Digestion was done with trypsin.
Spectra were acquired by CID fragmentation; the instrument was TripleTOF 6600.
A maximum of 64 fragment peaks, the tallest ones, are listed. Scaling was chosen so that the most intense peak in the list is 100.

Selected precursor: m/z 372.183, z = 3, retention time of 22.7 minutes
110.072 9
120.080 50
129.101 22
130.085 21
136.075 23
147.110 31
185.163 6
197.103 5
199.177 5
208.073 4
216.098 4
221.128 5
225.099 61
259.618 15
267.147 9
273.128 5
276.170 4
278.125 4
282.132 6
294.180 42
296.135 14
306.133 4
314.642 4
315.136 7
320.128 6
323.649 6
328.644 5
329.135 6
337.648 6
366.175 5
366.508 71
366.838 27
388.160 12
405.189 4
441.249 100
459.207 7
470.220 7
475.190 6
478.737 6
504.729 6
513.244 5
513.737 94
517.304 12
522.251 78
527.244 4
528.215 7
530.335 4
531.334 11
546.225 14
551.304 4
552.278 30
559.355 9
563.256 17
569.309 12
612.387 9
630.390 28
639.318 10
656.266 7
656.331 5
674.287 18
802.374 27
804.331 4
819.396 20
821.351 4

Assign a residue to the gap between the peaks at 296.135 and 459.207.
The interval measures 163.072 and matches tyrosine (Y), residue mass 163.063.

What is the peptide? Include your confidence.
* ASHYSQFFK, probability 99%

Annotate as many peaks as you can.
110.072 -> immonium H | 120.080 -> immonium F | 129.101 -> y1-H2O | 130.085 -> y1-NH3 | 136.075 -> immonium Y | 147.110 -> y1 | 197.103 -> int SH-CO | 216.098 -> int SQ | 221.128 -> y3++ | 225.099 -> int SH | 276.170 -> y2-H2O | 278.125 -> b3-H2O | 294.180 -> y2 | 296.135 -> b3 | 328.644 -> b6-H2O++ | 329.135 -> b6-NH3++ | 337.648 -> b6++ | 366.175 -> precursor-H2O+++ | 366.508 -> precursor-NH3+++ | 388.160 -> int SHY | 441.249 -> y3 | 459.207 -> b4 | 470.220 -> y7-NH3++ | 475.190 -> int SHYS | 478.737 -> y7++ | 513.244 -> y8-H2O++ | 513.737 -> y8-NH3++ | 522.251 -> y8++ | 528.215 -> b5-H2O | 546.225 -> b5 | 552.278 -> y4-NH3 | 569.309 -> y4 | 639.318 -> y5-NH3 | 656.266 -> b6-H2O | 656.331 -> y5 | 674.287 -> b6 | 802.374 -> y6-NH3 | 804.331 -> b7-NH3 | 819.396 -> y6 | 821.351 -> b7